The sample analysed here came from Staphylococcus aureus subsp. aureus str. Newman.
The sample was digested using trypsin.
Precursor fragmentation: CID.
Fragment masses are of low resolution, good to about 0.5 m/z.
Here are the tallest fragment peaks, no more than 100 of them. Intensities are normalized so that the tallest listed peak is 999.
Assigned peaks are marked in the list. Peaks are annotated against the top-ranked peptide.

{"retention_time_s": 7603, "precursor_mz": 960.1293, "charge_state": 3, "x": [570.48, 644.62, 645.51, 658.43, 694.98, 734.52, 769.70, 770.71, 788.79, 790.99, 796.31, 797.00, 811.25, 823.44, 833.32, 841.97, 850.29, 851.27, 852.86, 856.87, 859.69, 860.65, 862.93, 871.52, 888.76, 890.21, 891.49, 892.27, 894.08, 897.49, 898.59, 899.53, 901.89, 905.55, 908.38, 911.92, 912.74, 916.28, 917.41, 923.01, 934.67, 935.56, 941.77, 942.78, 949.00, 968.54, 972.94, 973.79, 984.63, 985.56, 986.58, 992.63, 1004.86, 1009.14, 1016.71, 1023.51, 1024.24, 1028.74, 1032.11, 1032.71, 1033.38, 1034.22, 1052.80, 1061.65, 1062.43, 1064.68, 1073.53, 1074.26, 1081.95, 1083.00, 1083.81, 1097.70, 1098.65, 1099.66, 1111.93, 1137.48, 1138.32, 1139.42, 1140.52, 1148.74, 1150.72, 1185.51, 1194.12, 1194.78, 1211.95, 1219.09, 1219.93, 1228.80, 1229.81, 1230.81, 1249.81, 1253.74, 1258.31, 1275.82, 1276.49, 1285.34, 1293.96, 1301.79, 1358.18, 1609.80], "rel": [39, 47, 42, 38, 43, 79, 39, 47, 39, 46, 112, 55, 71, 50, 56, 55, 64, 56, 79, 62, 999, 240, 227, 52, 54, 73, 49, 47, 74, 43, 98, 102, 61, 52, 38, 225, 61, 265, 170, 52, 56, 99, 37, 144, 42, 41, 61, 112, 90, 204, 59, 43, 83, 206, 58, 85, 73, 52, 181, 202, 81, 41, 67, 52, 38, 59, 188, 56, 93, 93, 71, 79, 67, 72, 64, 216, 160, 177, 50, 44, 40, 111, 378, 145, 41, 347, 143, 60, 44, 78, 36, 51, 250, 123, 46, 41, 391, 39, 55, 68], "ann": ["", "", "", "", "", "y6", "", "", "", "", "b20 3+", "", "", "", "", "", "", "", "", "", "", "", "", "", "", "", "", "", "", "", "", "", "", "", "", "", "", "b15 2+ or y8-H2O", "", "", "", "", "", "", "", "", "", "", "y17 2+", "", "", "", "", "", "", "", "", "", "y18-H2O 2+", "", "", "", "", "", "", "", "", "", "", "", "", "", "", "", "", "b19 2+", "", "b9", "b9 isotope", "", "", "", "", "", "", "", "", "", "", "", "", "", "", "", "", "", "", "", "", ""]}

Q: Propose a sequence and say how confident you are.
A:
* WETHEDILDNDAK(+8.01)QQIAEQIQAQF, 0.99